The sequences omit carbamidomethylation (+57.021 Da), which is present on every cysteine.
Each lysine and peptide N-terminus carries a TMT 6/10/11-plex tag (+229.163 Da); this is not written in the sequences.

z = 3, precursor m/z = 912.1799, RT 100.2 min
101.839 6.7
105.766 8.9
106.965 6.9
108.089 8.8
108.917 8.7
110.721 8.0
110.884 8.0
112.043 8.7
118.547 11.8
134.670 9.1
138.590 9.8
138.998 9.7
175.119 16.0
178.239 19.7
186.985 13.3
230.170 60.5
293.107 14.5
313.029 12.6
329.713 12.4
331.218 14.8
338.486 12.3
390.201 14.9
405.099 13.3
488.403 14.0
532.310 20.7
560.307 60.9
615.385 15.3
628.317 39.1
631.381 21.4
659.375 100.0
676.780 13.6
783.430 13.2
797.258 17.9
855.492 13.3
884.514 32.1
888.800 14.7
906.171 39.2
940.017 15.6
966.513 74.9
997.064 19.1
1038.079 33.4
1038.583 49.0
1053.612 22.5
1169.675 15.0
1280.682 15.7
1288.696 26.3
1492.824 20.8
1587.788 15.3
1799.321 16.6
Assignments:
- y1+ +R, 175.119
- b1+ +C, 390.201
- b3+ +GL, 560.307
- b4+ +V, 659.375
- b6+ +PV, 855.492
- b12++, 884.514
- b14++ +PQ, 997.064
- b15++ +I, 1053.612
- a3+, 532.310
- a4+, 631.381
- p-H2O+++, 906.171
- tag ion, 230.170
Peptide call: CGLVPVLAENQKPQIPNNER
Confidence in the match: moderate
Lower-ranked matches: n/a
Observed mass: 2733.518 Da

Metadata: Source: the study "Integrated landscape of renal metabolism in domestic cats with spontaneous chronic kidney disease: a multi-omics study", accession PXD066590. The biological material was derived from Felis catus. Enzymatic digestion was performed using trypsin. MS instrument: Orbitrap Fusion Lumos.